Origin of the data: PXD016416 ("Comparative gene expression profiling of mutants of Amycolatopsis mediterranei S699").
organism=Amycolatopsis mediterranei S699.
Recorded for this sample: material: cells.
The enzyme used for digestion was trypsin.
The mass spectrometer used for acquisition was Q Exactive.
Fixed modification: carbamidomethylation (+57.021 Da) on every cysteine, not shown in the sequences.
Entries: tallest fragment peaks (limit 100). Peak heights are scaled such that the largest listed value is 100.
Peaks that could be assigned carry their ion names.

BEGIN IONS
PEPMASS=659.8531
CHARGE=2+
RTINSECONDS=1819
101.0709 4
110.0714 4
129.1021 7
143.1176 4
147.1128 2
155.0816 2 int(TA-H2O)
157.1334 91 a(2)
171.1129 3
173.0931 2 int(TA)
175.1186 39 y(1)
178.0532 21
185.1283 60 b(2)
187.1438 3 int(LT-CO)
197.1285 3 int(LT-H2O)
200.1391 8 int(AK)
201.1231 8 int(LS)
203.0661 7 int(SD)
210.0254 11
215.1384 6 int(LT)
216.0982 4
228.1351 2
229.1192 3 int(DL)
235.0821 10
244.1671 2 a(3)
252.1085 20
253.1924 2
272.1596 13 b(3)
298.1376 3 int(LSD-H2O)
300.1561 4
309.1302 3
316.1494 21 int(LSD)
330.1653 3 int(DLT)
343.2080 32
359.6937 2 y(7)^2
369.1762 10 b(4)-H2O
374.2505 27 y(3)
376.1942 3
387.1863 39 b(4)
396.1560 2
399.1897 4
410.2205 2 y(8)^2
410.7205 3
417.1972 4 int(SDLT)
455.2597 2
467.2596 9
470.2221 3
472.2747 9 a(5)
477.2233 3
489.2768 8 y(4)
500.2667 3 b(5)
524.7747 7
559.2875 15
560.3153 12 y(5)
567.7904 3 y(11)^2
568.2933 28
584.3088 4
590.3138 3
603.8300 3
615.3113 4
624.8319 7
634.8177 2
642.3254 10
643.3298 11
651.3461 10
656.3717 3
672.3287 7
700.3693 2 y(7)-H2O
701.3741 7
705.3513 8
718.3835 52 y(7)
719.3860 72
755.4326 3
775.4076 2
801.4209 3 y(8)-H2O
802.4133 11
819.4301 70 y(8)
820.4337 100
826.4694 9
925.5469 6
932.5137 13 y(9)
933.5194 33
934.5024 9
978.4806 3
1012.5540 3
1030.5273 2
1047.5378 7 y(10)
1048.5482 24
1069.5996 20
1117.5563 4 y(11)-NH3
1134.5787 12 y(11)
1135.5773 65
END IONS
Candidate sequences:
1. ALSDLTGTADAKR | 0.99
Modified residues: none
Calculated mass: 1317.6888 Da
Mass error: +2.1 ppm
Protein: ATP synthase subunit delta (atpH, A0A9R0P4Z2)
Position in protein: 142-154
Precursor neutral mass: 1317.692 Da
Order taken from the database: A1-L2, G7-T8, A11-K12